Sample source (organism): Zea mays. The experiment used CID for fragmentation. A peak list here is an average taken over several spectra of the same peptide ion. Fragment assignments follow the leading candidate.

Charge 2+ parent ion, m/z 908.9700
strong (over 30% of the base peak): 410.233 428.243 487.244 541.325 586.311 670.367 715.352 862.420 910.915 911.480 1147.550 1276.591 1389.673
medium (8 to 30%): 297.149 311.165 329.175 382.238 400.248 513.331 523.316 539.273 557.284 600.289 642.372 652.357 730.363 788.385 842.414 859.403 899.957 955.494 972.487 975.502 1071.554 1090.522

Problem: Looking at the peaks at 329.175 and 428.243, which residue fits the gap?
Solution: The difference is 99.068, which corresponds to valine (V), residue mass 99.068.

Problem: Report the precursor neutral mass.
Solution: Result 1815.925 Da; calc: (m/z − 1.00728) × 2.

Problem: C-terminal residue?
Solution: Lysine [K].

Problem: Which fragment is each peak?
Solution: 311.165 b4-H2O+; 329.175 b4+; 400.248 a5+; 410.233 b5-H2O+; 428.243 b5+; 487.244 y4+; 513.331 a6+; 523.316 b6-H2O+; 541.325 b6+; 586.311 y5+; 642.372 a7+; 652.357 b7-H2O+; 670.367 b7+; 715.352 y6+; 788.385 y14++; 842.414 b9+; 862.420 y7+; 899.957 precursor-H2O++; 955.494 b10+; 975.502 y8+; 1090.522 y9+; 1147.550 y10+; 1276.591 y11+; 1389.673 y12+

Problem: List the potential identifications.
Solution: AGLSVLEGDIFEVDQPK - 0.99

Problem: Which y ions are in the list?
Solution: y4, y5, y6, y7, y8, y9, y10, y11, y12 and y14.

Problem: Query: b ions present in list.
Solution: b4, b5, b6, b7, b9 and b10.

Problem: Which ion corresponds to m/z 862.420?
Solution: Peak m/z 862.420 -> y7+: the last 7 residues (FEVDQPK), charge 1+.